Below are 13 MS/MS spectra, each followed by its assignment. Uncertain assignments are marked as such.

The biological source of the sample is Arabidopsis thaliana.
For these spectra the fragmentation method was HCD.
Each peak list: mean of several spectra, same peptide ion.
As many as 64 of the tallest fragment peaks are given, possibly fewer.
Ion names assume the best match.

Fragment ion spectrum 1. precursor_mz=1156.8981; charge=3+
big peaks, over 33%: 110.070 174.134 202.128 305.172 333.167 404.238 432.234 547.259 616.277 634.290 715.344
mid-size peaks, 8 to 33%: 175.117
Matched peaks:
333.167 → b2
547.259 → b4
202.128 → b1
432.234 → b3
110.070 → Imm-H
404.238 → a3
305.172 → a2
616.277 → b5-H2O
634.290 → b5
715.344 → b6-H2O
174.134 → a1
175.117 → y1
Leading candidate: (+144.10)-GMVDSVFQAPMGTGTHHAVLSSYEYVSQGLR
Certainty: 60%

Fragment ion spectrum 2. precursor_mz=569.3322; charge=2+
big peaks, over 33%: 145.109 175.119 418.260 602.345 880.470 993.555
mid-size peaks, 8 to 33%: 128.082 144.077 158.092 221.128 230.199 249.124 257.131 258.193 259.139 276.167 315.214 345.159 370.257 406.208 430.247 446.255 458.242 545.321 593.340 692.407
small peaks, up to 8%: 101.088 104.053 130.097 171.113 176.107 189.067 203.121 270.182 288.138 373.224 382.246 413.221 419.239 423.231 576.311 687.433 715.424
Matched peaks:
145.109 → whole tag
880.470 → y8
175.119 → y1
602.345 → b5
418.260 → a3
446.255 → b3
158.092 → y1-NH3
259.139 → y2-NH3
406.208 → y3-NH3
593.340 → y5
692.407 → y6
249.124 → FT internal
315.214 → b2
221.128 → FT-CO internal
230.199 → a1
345.159 → GMVG internal
545.321 → b4
276.167 → y2
258.193 → b1
687.433 → a6
104.053 → Imm-M
423.231 → y3
288.138 → GMV internal
576.311 → y5-NH3
270.182 → VGL internal
171.113 → GL internal
715.424 → b6
189.067 → GM internal
Leading candidate: (+144.10)-IGMVGLFTR
Certainty: 99%
PTMs: an iTRAQ 4-plex tag on the N-terminus; Share of listed intensity explained: 78%; Taxon: Arabidopsis thaliana; Stretches of unproven order: none

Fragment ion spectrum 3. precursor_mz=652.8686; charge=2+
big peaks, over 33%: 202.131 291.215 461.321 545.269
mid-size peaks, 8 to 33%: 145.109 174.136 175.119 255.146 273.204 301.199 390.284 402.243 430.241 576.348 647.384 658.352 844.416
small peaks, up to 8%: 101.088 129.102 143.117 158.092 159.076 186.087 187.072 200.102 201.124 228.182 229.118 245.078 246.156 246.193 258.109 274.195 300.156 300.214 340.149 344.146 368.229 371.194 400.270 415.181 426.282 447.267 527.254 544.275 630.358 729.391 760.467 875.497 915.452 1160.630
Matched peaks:
291.215 → y1
545.269 → b4
202.131 → b1
461.321 → y3
273.204 → a2
430.241 → b3
301.199 → b2
390.284 → y2
145.109 → whole tag
174.136 → a1
844.416 → b7
658.352 → b5
647.384 → y5
402.243 → a3
576.348 → y4
760.467 → y6
729.391 → b6
300.156 → DLA internal
915.452 → b8
258.109 → ADA internal
527.254 → b4-H2O
201.124 → VE-CO internal
630.358 → y5-NH3
875.497 → y7
229.118 → VE internal
187.072 → AD internal
245.078 → ED internal
344.146 → VED internal
415.181 → DLAD internal
371.194 → LADA internal
159.076 → AD-CO internal
Leading candidate: (+144.10)-GVEDLADAVK(+144.10)
Certainty: 99%
PTMs: an iTRAQ 4-plex tag on the N-terminus and an iTRAQ 4-plex tag on K10; Share of listed intensity explained: 87%; Stretches of unproven order: none

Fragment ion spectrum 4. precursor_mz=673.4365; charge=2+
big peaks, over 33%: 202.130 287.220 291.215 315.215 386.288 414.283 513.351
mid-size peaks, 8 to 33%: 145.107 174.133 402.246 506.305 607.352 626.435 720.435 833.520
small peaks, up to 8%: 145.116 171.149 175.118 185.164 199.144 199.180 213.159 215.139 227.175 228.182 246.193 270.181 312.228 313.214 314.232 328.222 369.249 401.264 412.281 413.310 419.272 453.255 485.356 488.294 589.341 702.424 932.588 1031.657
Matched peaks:
414.283 → b3
315.215 → b2
202.130 → b1
287.220 → a2
513.351 → b4
291.215 → y1
386.288 → a3
607.352 → y4
506.305 → y3
402.246 → y2-NH3
720.435 → y5
626.435 → b5
145.107 → whole tag
833.520 → y6
174.133 → a1
419.272 → y2
485.356 → a4
401.264 → y2-H2O
213.159 → IV internal
932.588 → y7
199.144 → VV internal
312.228 → IVV internal
185.164 → IV-CO internal
199.180 → LI-CO internal
488.294 → y3-H2O
215.139 → IT internal
171.149 → VV-CO internal
589.341 → y4-H2O
227.175 → LI internal
1031.657 → y8
328.222 → LIT internal
702.424 → y5-H2O
Leading candidate: (+144.10)-GIVVLITSQK(+144.10)
Certainty: 99%
PTMs: an iTRAQ 4-plex tag on the N-terminus and an iTRAQ 4-plex tag on K10; Share of listed intensity explained: 94%; Taxon: Arabidopsis thaliana; Stretches of unproven order: none

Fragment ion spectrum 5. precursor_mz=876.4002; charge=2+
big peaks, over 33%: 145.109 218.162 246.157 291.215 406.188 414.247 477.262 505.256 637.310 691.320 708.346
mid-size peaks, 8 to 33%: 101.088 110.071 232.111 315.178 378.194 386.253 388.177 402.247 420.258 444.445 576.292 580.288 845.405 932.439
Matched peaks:
406.188 → b2
291.215 → y1
637.310 → y4
708.346 → y5
218.162 → a1
691.320 → b5
145.109 → whole tag
246.157 → b1
505.256 → b3
477.262 → a3
420.258 → y2
378.194 → a2
110.071 → Imm-H
576.292 → b4
402.247 → y2-H2O
845.405 → y6
580.288 → y3
932.439 → y7
388.177 → b2-H2O
Leading candidate: (+144.10)-TC(+57.02)VADESHAGC(+57.02)EK(+144.10)
Certainty: 99%
PTMs: an iTRAQ 4-plex tag on the N-terminus, carbamidomethylation on C2, carbamidomethylation on C11 and an iTRAQ 4-plex tag on K13; Share of listed intensity explained: 89%; Stretches of unproven order: none

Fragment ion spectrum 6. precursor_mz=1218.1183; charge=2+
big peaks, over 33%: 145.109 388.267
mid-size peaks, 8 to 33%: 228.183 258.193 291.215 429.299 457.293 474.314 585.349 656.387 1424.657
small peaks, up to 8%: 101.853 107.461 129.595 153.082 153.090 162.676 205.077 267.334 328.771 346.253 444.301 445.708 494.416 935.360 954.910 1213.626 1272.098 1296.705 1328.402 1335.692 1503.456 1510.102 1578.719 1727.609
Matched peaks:
388.267 → y2
145.109 → whole tag
291.215 → y1
585.349 → b4
656.387 → b5
258.193 → b1
457.293 → b3
429.299 → a3
Leading candidate: (+144.10)-IAQQALSPENTYGVDSGGDPK(+144.10)
Certainty: 90%
PTMs: an iTRAQ 4-plex tag on the N-terminus and an iTRAQ 4-plex tag on K21; Share of listed intensity explained: 55%; Taxon: Arabidopsis thaliana; Stretches of unproven order: A2-Q3, L6-D19

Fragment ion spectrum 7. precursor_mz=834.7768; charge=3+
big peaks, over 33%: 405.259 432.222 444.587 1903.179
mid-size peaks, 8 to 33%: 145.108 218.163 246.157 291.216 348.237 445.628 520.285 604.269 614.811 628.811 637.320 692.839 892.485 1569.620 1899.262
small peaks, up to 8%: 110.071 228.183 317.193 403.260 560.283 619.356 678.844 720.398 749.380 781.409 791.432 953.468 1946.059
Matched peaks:
405.259 → y3
432.222 → b3
520.285 → y4
692.839 → b11++
145.108 → whole tag
604.269 → b5
291.216 → y1
348.237 → y2
218.163 → a1
246.157 → b1
628.811 → b10++
892.485 → y8
110.071 → Imm-H
749.380 → b12++
720.398 → y6
619.356 → y5
791.432 → y7
317.193 → b2
560.283 → b9++
Leading candidate: (+144.10)-TADGDEGGK(+144.10)HQLITATVN(+0.98)GGK(+144.10)
Certainty: 99%
PTMs: an iTRAQ 4-plex tag on the N-terminus, an iTRAQ 4-plex tag on K9, deamidation on N18 and an iTRAQ 4-plex tag on K21; Share of listed intensity explained: 66%; Stretches of unproven order: G4-D5, E6-K9

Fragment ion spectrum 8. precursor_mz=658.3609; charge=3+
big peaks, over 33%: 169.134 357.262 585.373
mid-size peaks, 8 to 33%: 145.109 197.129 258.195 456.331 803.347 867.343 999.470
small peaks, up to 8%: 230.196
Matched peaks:
585.373 → b4
169.134 → VP-CO internal
357.262 → b2
803.347 → y7-CH4SO
456.331 → b3
197.129 → VP internal
258.195 → b1
145.109 → whole tag
999.470 → y9-CH4SO
867.343 → y7
230.196 → a1
Leading candidate: (+144.10)-IVVELIVPVAC(+57.02)EQGM(+15.99)R
Certainty: 90%
PTMs: an iTRAQ 4-plex tag on the N-terminus, carbamidomethylation on C11 and oxidation on M15; Share of listed intensity explained: 100%; Taxon: Arabidopsis thaliana; Stretches of unproven order: L5-V9, A10-R16

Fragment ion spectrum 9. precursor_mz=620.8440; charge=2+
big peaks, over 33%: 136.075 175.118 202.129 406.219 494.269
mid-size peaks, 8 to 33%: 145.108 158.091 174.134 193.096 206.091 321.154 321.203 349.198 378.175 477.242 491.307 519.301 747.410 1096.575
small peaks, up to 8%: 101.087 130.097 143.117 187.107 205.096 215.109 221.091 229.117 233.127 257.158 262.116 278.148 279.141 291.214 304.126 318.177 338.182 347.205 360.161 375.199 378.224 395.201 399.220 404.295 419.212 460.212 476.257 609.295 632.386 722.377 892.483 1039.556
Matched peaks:
494.269 → y4
406.219 → b3
175.118 → y1
136.075 → Imm-Y
202.129 → b1
174.134 → a1
491.307 → a4
158.091 → y1-NH3
519.301 → b4
321.203 → a2
193.096 → GY-CO internal
747.410 → b6
378.175 → y3-NH3
321.154 → y2-NH3
349.198 → b2
145.108 → whole tag
477.242 → y4-NH3
892.483 → y8
722.377 → y6
395.201 → y3
1039.556 → y9
609.295 → y5
221.091 → GY internal
632.386 → b5
205.096 → FG internal
229.117 → LD internal
338.182 → y2
476.257 → y4-H2O
399.220 → GILD internal
378.224 → a3
318.177 → FGI internal
Leading candidate: (+144.10)-GFGILDVGYR
Certainty: 99%
PTMs: an iTRAQ 4-plex tag on the N-terminus; Share of listed intensity explained: 88%; Taxon: Arabidopsis thaliana; Stretches of unproven order: none

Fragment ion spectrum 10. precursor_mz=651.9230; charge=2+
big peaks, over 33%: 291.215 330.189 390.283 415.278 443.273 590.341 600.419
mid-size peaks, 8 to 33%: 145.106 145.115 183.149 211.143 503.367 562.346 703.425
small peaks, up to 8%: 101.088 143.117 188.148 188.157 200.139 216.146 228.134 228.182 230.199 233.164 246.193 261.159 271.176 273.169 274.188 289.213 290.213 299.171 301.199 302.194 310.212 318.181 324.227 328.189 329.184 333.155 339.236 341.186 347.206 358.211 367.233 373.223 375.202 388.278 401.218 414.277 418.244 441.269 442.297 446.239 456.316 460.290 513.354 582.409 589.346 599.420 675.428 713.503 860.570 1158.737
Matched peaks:
330.189 → b3
291.215 → y1
443.273 → b4
415.278 → a4
390.283 → y2
600.419 → y4
590.341 → b5
211.143 → LP internal
562.346 → a5
703.425 → b6
183.149 → LP-CO internal
145.106 → whole tag
503.367 → y3
216.146 → b1
302.194 → a3
713.503 → y5
310.212 → PLV internal
228.134 → GGI internal
233.164 → IF-CO internal
261.159 → IF internal
273.169 → b2
675.428 → a6
358.211 → FLP internal
375.202 → GGIF internal
860.570 → y6
324.227 → LPL internal
582.409 → y4-H2O
318.181 → GIF internal
274.188 → y1-NH3
Leading candidate: (+144.10)-AGGIFLPLVK(+144.10)
Certainty: 99%
PTMs: an iTRAQ 4-plex tag on the N-terminus and an iTRAQ 4-plex tag on K10; Share of listed intensity explained: 89%; Taxon: Arabidopsis thaliana; Stretches of unproven order: none

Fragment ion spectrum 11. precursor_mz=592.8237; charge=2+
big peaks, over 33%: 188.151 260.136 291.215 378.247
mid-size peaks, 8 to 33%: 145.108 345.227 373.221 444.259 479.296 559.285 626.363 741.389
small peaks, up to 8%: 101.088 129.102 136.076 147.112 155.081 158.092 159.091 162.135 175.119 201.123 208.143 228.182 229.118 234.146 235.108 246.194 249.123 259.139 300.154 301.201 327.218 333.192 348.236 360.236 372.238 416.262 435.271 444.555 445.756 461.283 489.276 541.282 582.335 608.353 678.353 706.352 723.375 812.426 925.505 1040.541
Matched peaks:
260.136 → b1
378.247 → y2
291.215 → y1
559.285 → b4
626.363 → y4
373.221 → b2
479.296 → y3
145.108 → whole tag
444.259 → b3
345.227 → a2
741.389 → y5
812.426 → y6
608.353 → y4-H2O
360.236 → y2-H2O
461.283 → y3-H2O
925.505 → y7
300.154 → IAD internal
706.352 → b5
416.262 → a3
678.353 → a5
249.123 → FT internal
723.375 → y5-H2O
Leading candidate: (+144.10)-DIADFTSK(+144.10)
Certainty: 99%
PTMs: an iTRAQ 4-plex tag on the N-terminus and an iTRAQ 4-plex tag on K8; Share of listed intensity explained: 75%; Stretches of unproven order: none

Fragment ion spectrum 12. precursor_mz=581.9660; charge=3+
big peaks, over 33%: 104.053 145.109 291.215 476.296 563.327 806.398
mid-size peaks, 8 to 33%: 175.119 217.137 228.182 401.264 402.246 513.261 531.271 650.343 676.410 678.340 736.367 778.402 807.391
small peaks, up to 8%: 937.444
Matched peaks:
291.215 → y1
145.109 → whole tag
563.327 → y4
806.398 → b7
104.053 → Imm-M
476.296 → y3
402.246 → y2-NH3
807.391 → b7 M+1
513.261 → b4-H2O
676.410 → y5
531.271 → b4
778.402 → a7
678.340 → b5
650.343 → a5
401.264 → y2-H2O
937.444 → b8
Leading candidate: (+144.10)-MGPTFGAMMISGQK(+144.10)
Certainty: 99%
PTMs: an iTRAQ 4-plex tag on the N-terminus and an iTRAQ 4-plex tag on K14; Share of listed intensity explained: 89%; Taxon: Arabidopsis thaliana; Stretches of unproven order: M1-T4, G6-A7, G12-Q13

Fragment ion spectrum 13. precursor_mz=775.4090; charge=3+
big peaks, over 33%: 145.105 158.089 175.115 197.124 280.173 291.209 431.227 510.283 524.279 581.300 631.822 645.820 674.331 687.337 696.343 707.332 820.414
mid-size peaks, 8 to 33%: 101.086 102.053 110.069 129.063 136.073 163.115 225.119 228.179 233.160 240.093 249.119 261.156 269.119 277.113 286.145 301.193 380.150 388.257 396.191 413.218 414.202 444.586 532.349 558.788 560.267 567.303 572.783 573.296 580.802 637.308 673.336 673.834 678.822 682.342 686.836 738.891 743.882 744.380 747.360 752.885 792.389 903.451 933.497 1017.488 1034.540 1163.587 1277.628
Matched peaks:
175.115 → y1
581.300 → b7++
145.105 → whole tag
645.820 → b8++
820.414 → y6
687.337 → b9-H2O++
707.332 → y5
431.227 → y3
696.343 → b9++
524.279 → b6++
158.089 → y1-NH3
933.497 → y7
1034.540 → y8
560.267 → y4
286.145 → y2-NH3
136.073 → Imm-Y
102.053 → Imm-E
1163.587 → y9
233.160 → LF-CO internal
572.783 → b7-NH3++
277.113 → FE internal
637.308 → b8-NH3++
752.885 → b10++
414.202 → y3-NH3
1277.628 → y10
744.380 → b10-H2O++ M+1
743.882 → b10-H2O++
249.119 → FE-CO internal
413.218 → y3-H2O
261.156 → LF internal
573.296 → y9-H2O++
Leading candidate: (+144.10)-Q(-17.03)LENYK(+144.10)NETILFEQQR
Certainty: 99%
PTMs: an iTRAQ 4-plex tag on the N-terminus, cyclisation to pyroglutamate on Q1 and an iTRAQ 4-plex tag on K6; Share of listed intensity explained: 59%; Taxon: Arabidopsis thaliana; Stretches of unproven order: Q1-K6